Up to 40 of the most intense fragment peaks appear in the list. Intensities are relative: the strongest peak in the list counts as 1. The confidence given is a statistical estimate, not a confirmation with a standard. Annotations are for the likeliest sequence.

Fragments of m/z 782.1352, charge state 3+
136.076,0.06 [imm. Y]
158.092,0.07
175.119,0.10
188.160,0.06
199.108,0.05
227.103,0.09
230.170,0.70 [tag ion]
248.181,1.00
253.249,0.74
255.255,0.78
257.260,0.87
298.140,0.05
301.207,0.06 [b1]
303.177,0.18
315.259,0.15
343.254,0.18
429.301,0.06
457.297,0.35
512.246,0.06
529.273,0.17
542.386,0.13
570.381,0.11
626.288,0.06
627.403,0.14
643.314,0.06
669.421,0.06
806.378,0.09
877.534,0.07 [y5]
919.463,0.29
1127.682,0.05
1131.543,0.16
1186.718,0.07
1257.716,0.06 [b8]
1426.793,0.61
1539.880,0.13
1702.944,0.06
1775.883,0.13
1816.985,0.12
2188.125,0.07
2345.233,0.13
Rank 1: [TMT6plex]-AIEANDGK[TMT6plex]PLPLYQK[TMT6plex] (confidence 0.60) / something else (confidence 0.40)
Neutral mass: 2343.384 Da

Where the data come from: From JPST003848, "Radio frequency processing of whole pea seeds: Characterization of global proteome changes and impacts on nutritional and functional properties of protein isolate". The sample comes from Lathyrus oleraceus subsp. oleraceus. Peptides were generated by digestion with trypsin. Acquired on Q Exactive.